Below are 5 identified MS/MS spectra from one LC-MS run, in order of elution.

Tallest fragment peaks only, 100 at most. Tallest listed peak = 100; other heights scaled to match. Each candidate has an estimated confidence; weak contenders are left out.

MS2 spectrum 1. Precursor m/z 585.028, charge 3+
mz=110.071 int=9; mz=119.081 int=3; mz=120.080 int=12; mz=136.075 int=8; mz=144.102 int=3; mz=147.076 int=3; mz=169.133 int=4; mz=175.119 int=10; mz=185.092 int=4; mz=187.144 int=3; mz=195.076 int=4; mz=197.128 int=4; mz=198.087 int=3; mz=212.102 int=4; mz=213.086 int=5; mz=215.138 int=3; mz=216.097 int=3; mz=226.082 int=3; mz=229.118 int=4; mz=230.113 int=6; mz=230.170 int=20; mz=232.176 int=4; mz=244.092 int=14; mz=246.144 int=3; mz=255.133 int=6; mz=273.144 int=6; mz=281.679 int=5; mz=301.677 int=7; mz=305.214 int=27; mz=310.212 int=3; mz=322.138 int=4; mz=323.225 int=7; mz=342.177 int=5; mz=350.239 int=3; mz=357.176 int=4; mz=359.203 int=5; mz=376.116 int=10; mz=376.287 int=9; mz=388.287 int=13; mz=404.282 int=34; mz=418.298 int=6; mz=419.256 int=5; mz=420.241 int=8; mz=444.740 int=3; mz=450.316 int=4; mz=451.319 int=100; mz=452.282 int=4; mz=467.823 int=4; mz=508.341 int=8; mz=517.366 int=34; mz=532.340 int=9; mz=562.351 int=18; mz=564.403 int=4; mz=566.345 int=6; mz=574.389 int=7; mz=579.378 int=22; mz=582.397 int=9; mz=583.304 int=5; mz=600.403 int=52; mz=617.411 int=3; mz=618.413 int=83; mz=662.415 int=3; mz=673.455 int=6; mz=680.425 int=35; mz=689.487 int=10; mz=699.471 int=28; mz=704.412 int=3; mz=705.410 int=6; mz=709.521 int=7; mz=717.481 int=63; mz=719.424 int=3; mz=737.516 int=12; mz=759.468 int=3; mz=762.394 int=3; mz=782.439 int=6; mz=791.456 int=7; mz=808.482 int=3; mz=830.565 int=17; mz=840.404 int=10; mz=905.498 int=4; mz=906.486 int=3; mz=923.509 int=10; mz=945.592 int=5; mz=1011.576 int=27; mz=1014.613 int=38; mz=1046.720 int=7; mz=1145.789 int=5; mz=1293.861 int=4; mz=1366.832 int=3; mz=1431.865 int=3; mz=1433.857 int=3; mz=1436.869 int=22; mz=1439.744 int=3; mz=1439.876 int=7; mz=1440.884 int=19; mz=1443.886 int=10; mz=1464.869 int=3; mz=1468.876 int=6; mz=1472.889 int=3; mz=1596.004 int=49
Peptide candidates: {"(tmtpro)-VLTVIN(deam)QTQK(tmtpro)": "firm"}
PTMs: a TMTpro tag on the N-terminus, deamidation on N6 and a TMTpro tag on K10 | Matched intensity: 54%
Matched peaks: y1 (451.319); y2 (579.378); y3 (680.425); y4 (808.482); y5 (923.509); b1 (404.282); b2 (517.366); b3 (618.413); b4 (717.481); b5 (830.565); b6 (945.592); y2-17 (562.351); y2-17^2+ (281.679); y3-18 (662.415); y4-17 (791.456); y5-18 (905.498); y5-17 (906.486); b3-18 (600.403); b4-18 (699.471); a1 (376.287); a4 (689.487); internal-LT-28 (187.144); internal-LT-18 (197.128); internal-QT-18 (212.102); internal-LT (215.138); internal-N(deam)Q-28 (216.097); internal-IN(deam) (229.118); internal-QT (230.113); internal-N(deam)Q (244.092); internal-IN(deam)Q (357.176); tag ion (305.214)

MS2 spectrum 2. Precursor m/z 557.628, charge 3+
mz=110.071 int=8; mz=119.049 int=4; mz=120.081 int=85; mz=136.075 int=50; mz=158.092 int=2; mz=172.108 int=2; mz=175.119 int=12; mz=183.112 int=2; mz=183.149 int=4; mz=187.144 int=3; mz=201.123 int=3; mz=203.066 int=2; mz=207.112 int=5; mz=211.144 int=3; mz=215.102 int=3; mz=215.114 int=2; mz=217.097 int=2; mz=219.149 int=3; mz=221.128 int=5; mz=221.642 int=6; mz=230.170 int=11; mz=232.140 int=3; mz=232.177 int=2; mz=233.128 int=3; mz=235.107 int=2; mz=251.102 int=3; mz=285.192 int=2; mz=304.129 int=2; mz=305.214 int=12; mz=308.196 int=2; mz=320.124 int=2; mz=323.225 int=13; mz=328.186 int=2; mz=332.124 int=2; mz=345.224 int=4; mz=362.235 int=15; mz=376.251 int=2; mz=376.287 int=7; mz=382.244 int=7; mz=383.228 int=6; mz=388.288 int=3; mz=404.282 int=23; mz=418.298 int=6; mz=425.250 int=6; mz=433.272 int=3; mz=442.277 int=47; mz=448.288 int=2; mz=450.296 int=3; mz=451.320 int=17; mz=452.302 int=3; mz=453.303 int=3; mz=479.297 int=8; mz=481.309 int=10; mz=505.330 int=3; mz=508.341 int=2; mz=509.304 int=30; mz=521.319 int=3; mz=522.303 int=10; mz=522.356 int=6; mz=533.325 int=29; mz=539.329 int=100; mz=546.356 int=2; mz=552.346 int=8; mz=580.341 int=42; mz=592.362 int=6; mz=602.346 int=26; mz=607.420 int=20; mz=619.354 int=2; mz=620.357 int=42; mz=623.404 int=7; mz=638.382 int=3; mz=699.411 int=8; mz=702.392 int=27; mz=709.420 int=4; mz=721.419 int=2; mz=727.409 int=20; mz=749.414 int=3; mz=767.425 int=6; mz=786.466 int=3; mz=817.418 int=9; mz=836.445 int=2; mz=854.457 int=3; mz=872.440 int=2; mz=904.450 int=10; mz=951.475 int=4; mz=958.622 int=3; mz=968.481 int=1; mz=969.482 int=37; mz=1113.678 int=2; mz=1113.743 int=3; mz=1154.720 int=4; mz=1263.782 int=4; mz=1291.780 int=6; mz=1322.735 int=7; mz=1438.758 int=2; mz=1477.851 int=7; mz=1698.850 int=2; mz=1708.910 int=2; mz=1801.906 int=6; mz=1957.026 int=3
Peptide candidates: {"(tmtpro)-VESFSDYPPLGR": "firm"}
PTMs: a TMTpro tag on the N-terminus | Matched intensity: 62% | Peptide ends: one end was not made by the enzyme
Matched peaks: y1 (175.119); y2 (232.140); y3 (345.224); y4 (442.277); y4^2+ (221.642); y5 (539.329); y6 (702.392); y7 (817.418); y8 (904.450); b1 (404.282); b2 (533.325); b3 (620.357); b4 (767.425); b5 (854.457); b6 (969.482); y1-17 (158.092); y2-17 (215.114); y4-17 (425.250); y5-17 (522.303); b3-18 (602.346); b4-18 (749.414); b5-18 (836.445); b6-18 (951.475); a1 (376.287); a2 (505.330); a3 (592.362); internal-PL-28 (183.149); internal-SD (203.066); internal-SF-28 (207.112); internal-PL (211.144); internal-SF-18 (217.097); internal-SF (235.107); internal-PPL (308.196); imm(F) (120.081); imm(Y) (136.075); tag ion (305.214)

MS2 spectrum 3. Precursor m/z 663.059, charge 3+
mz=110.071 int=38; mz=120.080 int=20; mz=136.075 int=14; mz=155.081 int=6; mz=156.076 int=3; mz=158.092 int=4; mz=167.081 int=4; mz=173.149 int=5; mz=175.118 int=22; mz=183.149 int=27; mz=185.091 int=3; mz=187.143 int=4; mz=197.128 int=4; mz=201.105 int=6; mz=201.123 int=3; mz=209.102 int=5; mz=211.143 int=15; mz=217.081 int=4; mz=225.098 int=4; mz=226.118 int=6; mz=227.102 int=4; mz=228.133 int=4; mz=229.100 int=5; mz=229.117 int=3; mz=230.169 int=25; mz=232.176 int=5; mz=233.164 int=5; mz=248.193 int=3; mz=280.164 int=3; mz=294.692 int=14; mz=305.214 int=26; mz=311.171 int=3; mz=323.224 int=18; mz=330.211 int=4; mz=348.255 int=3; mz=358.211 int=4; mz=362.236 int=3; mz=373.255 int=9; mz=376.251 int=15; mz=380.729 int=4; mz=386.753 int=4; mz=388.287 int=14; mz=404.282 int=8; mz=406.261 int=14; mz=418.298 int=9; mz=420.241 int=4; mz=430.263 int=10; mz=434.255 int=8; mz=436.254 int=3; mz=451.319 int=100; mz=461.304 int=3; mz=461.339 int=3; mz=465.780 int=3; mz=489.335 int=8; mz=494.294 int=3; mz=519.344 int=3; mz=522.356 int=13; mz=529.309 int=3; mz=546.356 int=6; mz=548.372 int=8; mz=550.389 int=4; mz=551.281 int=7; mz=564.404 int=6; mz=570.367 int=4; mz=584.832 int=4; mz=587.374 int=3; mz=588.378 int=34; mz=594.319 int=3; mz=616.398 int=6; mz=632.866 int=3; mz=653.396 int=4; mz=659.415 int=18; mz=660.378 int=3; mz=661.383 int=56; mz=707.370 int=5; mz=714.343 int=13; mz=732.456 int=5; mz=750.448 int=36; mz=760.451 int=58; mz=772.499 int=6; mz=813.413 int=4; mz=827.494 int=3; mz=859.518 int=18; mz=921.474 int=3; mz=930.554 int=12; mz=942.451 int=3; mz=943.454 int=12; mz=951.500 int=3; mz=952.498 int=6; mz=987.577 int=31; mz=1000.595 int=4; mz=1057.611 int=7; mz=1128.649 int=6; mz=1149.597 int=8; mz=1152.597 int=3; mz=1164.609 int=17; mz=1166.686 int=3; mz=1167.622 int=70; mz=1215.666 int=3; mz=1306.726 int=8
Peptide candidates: {"(tmtpro)-AIGDVVAGPMLAHK(tmtpro)": "firm"}
PTMs: a TMTpro tag on the N-terminus and a TMTpro tag on K14 | Matched intensity: 48% | Peptide ends: one end was not made by the enzyme
Matched peaks: y1 (451.319); y2 (588.378); y2^2+ (294.692); y3 (659.415); y3^2+ (330.211); y4 (772.499); y4^2+ (386.753); y6 (1000.595); y7 (1057.611); y7^2+ (529.309); y8 (1128.649); b1 (376.251); b2 (489.335); b3 (546.356); b4 (661.383); b5 (760.451); b6 (859.518); b7 (930.554); b8 (987.577); b10 (1215.666); y2-18 (570.367); a1 (348.255); a2 (461.339); a5 (732.456); internal-GP (155.081); internal-PM-28 (201.105); internal-AH (209.102); internal-AGP (226.118); internal-VAG (228.133); internal-PM (229.100); imm(H) (110.071); tag ion (305.214)

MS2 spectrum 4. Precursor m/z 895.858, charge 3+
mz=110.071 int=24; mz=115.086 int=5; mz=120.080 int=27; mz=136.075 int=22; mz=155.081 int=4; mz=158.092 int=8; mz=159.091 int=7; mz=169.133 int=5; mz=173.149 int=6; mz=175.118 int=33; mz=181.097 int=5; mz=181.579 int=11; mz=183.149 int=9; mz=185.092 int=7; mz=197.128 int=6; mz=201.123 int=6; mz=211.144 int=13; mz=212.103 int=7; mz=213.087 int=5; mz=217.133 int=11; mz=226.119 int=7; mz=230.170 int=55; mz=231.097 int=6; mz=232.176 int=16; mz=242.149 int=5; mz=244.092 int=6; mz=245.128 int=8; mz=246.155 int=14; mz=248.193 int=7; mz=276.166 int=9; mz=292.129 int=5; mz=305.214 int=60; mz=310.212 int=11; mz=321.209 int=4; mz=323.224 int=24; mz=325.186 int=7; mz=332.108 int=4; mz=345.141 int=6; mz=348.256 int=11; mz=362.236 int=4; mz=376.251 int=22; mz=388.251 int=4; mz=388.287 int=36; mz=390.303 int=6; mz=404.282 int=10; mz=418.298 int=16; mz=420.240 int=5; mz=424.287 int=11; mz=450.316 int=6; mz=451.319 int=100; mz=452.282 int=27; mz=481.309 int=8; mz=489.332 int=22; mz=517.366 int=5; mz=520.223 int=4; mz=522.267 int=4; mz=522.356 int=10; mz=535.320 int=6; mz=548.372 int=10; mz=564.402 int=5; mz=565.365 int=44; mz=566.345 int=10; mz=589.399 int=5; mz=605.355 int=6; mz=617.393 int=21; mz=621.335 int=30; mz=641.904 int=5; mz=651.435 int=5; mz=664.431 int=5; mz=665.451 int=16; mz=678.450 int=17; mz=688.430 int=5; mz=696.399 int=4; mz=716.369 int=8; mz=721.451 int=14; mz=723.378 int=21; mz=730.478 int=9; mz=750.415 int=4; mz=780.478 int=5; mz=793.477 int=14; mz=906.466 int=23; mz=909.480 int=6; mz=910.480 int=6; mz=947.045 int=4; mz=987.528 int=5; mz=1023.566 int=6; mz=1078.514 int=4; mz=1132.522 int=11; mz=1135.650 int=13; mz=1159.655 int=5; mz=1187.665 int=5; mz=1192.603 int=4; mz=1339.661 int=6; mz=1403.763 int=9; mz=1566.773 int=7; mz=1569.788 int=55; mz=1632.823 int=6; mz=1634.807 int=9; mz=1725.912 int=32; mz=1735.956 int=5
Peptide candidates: {"(tmtpro)-FLIN(deam)GK(tmtpro)PFYFQGVNK(tmtpro)": "good"}
PTMs: a TMTpro tag on the N-terminus, deamidation on N4, a TMTpro tag on K6 and a TMTpro tag on K15 | Matched intensity: 28%
Matched peaks: y1 (451.319); y3 (664.431); y4 (721.451); y9 (1403.763); y11^2+ (947.045); b1 (452.282); b2 (565.365); b3 (678.450); b4 (793.477); b6^2+ (641.904); a1 (424.287); internal-N(deam)GK(tmtpro) (605.355); imm(F) (120.080); imm(Y) (136.075); tag ion (305.214)

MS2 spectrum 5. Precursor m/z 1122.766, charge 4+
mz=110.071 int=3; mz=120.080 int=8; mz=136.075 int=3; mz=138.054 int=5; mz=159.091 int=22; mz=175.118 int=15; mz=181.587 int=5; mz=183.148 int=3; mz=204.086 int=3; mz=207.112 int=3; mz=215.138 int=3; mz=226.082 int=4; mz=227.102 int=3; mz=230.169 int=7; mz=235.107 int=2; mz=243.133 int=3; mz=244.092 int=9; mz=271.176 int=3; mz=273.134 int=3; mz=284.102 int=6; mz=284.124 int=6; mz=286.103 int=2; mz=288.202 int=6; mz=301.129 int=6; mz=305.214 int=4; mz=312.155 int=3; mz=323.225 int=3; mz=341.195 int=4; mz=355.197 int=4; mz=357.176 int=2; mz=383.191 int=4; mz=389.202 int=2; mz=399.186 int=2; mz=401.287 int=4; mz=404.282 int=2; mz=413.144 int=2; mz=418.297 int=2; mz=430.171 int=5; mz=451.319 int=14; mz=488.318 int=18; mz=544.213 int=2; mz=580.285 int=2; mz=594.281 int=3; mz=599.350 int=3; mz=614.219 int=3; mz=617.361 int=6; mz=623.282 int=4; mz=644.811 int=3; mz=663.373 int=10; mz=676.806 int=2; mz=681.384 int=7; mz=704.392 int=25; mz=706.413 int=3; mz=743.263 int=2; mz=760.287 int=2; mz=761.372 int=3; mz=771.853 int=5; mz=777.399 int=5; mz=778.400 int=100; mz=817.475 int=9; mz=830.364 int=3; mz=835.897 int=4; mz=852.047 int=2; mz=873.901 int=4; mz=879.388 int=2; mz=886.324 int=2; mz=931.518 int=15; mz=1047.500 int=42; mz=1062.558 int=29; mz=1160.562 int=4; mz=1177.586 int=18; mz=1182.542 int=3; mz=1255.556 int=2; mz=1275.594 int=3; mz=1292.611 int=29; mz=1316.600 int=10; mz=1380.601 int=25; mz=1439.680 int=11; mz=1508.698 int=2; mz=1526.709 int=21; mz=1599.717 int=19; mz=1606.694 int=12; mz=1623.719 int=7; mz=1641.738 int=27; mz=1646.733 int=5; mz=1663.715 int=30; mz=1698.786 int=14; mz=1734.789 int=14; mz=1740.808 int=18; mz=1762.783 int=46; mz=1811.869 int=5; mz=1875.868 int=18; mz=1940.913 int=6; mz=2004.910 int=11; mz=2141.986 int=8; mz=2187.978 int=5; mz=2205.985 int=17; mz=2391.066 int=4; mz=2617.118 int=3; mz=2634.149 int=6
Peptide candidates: {"(tmtpro)-SRDN(deam)GPDGM(ox)EPEGVIESNWNEIVDSFDDMNLSESLLR": "good"}
PTMs: a TMTpro tag on the N-terminus, deamidation on N4 and oxidation on M9 | Matched intensity: 83%
Matched peaks: y1 (175.118); y2 (288.202); y3 (401.287); y4 (488.318); y5 (617.361); y6 (704.392); y7 (817.475); y8 (931.518); y9 (1062.558); y10 (1177.586); y11 (1292.611); y12 (1439.680); y13 (1526.709); y14 (1641.738); y15 (1740.808); b3 (663.373); b4 (778.400); b7 (1047.500); b10 (1380.601); b12 (1606.694); b13 (1663.715); b14 (1762.783); b15 (1875.868); b16 (2004.910); b18 (2205.985); y2-17 (271.176); y5-18 (599.350); y10-17 (1160.562); y10-18^2+ (580.285); y11-17 (1275.594); y13-18 (1508.698); y14-18 (1623.719); b4-17 (761.372); b10-64 (1316.600); b13-64 (1599.717); b14-64 (1698.786); b15-64 (1811.869); b16-64 (1940.913); b18-64 (2141.986); b18-18 (2187.978); b21-18 (2617.118); a14 (1734.789); internal-SF-28 (207.112); internal-IE-28 (215.138); internal-NE-18 (226.082); internal-EP (227.102); internal-SF (235.107); internal-IE (243.133); internal-NE (244.092); internal-NW-28 (273.134); internal-PEG (284.124); internal-NW (301.129); internal-NEI (357.176); internal-PEGV (383.191); internal-WNE (430.171); internal-NWNE (544.213); imm(F) (120.080); imm(W) (159.091); tag ion (305.214)

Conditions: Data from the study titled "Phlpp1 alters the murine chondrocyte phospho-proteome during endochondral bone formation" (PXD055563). The sample under study is from Mus musculus. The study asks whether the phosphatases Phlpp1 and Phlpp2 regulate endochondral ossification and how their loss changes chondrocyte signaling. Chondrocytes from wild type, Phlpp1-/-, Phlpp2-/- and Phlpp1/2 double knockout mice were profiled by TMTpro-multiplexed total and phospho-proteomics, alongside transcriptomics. Sample details: material: chondrocytes; extract: total protein (unenriched); fraction: 02. Enzymatic digestion was performed using trypsin. Acquisition was done on Orbitrap Fusion Lumos.